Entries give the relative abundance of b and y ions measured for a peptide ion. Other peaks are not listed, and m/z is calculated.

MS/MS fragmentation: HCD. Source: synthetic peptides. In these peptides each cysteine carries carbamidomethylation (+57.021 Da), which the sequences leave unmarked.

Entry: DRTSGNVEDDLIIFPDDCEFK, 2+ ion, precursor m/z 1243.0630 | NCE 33
(147.113, 10) <y1>, (294.181, 31) <y2>, (423.224, 7) <y3>, (583.254, 31) <y4>, (698.281, 22) <y5>
(730.348, 3) <b7>, (813.308, 4) <y6>, (859.390, 13) <b8>, (910.361, 100) <y7>, (974.417, 36) <b9>
(1057.430, 59) <y8>, (1089.444, 52) <b10>, (1170.514, 15) <y9>, (1202.528, 33) <b11>, (1283.598, 7) <y10>
(1315.612, 43) <b12>, (1396.682, 6) <y11>, (1428.697, 50) <b13>, (1575.765, 42) <b14>, (1787.845, 8) <b16>
(1902.872, 6) <b17>

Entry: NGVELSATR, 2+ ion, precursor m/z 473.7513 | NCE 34
(172.072, 43) <b2>, (175.119, 34) <y1>, (271.140, 25) <b3>, (276.167, 3) <y2>, (347.204, 7) <y3>
(400.183, 2) <b4>, (434.236, 37) <y4>, (547.320, 45) <y5>, (676.362, 100) <y6>, (775.431, 13) <y7>
(832.452, 11) <y8>

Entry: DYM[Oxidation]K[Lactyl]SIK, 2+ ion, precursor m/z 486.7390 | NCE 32
(147.113, 70) <y1>, (260.197, 19) <y2>, (279.098, 19) <b2>, (347.229, 35) <y3>, (347.694, 5) <y5++>
(426.133, 17) <b3>, (429.225, 25) <y6++>, (547.345, 71) <y4>, (626.249, 4) <b4>, (694.380, 100) <y5>
(713.281, 3) <b5>, (857.444, 2) <y6>

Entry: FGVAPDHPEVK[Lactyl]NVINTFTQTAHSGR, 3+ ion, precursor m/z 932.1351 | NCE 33
(175.119, 7) <y1>, (205.097, 20) <b2>, (232.140, 9) <y2>, (304.166, 36) <b3>, (314.662, 3) <y6++>
(319.172, 18) <y3>, (375.203, 16) <b4>, (429.215, 7) <y8++>, (456.231, 25) <y4>, (502.749, 6) <y9++>
(527.268, 19) <y5>, (553.273, 5) <y10++>, (610.294, 8) <y11++>, (625.314, 11) <b11++>, (628.316, 31) <y6>
(682.336, 23) <b12++>, (724.341, 16) <b7>, (731.870, 18) <b13++>, (756.375, 23) <y7>, (857.422, 57) <y8>
(895.957, 5) <b16++>, (950.437, 5) <b9>, (1004.491, 43) <y9>, (1036.032, 4) <y18++>, (1049.505, 19) <b10>
(1104.561, 7) <y19++>, (1105.538, 41) <y10>, (1134.568, 3) <b20++>, (1210.601, 10) <y21++>, (1219.581, 100) <y11>
(1246.120, 4) <y22++>, (1249.621, 18) <b11>, (1332.666, 35) <y12>, (1363.664, 29) <b12>, (1431.734, 3) <y13>
(1462.733, 23) <b13>, (1545.777, 6) <y14>, (1575.817, 13) <b14>, (1689.859, 3) <b15>

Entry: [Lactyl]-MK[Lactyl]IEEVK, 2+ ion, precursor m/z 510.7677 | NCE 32
(147.113, 49) <y1>, (204.069, 18) <b1>, (246.181, 42) <y2>, (375.224, 17) <y3>, (404.185, 37) <b2>
(409.237, 26) <y6++>, (504.266, 57) <y4>, (517.269, 6) <b3>, (617.350, 100) <y5>, (646.312, 2) <b4>
(775.354, 9) <b5>, (817.467, 54) <y6>

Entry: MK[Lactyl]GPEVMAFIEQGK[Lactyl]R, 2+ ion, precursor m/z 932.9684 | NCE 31
(175.119, 42) <y1>, (332.164, 36) <b2>, (375.235, 1) <y2>, (389.185, 26) <b3>, (432.257, 19) <y3>
(486.238, 4) <b4>, (560.315, 19) <y4>, (615.281, 10) <b5>, (689.358, 20) <y5>, (690.353, 5) <y11++>
(714.349, 17) <b6>, (717.344, 4) <b12++>, (738.879, 4) <y12++>, (802.442, 32) <y6>, (845.390, 8) <b7>
(916.427, 100) <b8>, (949.510, 33) <y7>, (1020.547, 53) <y8>, (1063.495, 18) <b9>, (1151.588, 44) <y9>
(1176.579, 11) <b10>, (1250.656, 27) <y10>, (1379.699, 5) <y11>, (1476.752, 3) <y12>, (1533.773, 49) <y13>

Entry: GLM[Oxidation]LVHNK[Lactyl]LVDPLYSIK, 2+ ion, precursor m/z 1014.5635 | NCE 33
(147.113, 52) <y1>, (171.113, 13) <b2>, (260.197, 34) <y2>, (318.148, 50) <b3>, (347.229, 42) <y3>
(431.232, 15) <b4>, (510.292, 25) <y4>, (667.360, 18) <b6>, (720.429, 100) <y6>, (749.917, 24) <y12++>
(781.403, 13) <b7>, (835.456, 20) <y7>, (981.519, 30) <b8>, (1094.603, 15) <b9>, (1308.698, 40) <b11>
(1361.767, 28) <y11>, (1498.826, 21) <y12>

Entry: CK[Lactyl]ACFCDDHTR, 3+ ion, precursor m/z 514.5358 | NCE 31
(175.119, 68) <y1>, (207.116, 21) <y3++>, (264.630, 21) <y4++>, (276.167, 53) <y2>, (322.143, 13) <y5++>
(413.226, 62) <y3>, (475.693, 3) <y7++>, (528.253, 42) <y4>, (643.279, 100) <y5>, (899.321, 4) <b6>
(950.378, 1) <y7>, (1181.446, 2) <y9>